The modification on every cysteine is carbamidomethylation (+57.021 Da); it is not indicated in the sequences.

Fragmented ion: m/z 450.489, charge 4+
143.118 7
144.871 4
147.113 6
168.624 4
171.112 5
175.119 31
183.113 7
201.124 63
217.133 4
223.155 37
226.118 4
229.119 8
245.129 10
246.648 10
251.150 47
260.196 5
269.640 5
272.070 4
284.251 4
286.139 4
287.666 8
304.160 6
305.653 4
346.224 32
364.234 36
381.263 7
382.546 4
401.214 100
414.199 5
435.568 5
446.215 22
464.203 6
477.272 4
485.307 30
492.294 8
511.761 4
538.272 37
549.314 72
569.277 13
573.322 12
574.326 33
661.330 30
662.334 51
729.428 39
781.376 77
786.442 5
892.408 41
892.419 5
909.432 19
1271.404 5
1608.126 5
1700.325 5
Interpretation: HIIQGLDIQGWHPER
Probability: 0.99
Mods: none | Monoisotopic mass: 1797.9275 Da | Bonds covered: 12 of 14 | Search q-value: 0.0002 | Protein match: F-box domain-containing protein (CELE_F08F3.6, Q22946) | Protein positions: 267-281 | Organism: Caenorhabditis elegans
What each peak is:
- 143.118: GL-CO internal
- 171.112: GL internal
- 175.119: y(1)
- 201.124: LD-CO internal
- 223.155: a(2)
- 229.119: LD internal
- 246.648: b(4)²⁺
- 251.150: b(2)
- 269.640: y(4)²⁺
- 286.139: GLD internal
- 304.160: y(2)
- 346.224: b(3)-H2O
- 364.234: b(3)
- 401.214: y(3)
- 414.199: QGLD internal
- 446.215: y(7)-H2O²⁺
- 492.294: b(4)
- 511.761: y(8)²⁺
- 538.272: y(4)
- 549.314: b(5)
- 569.277: y(9)²⁺
- 781.376: y(6)
- 892.408: y(7)-NH3
- 909.432: y(7)

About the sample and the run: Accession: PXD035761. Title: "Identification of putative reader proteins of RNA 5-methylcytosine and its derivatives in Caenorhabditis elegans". Sample origin: Caenorhabditis elegans. Whole-worm lysate pulldown with biotinylated modified RNA baits; TCEP reduction, iodoacetamide alkylation, Lys-C/trypsin digestion, C18 desalting; nano RP-LC (50 cm EASY-Spray C18, 4 h gradient) on Q Exactive, DDA top-15 HCD; MaxQuant, iBAQ. Digest: trypsin. Data acquired on Q Exactive. Where isotope peaks gave a fragment's charge, it was converted to its singly charged m/z.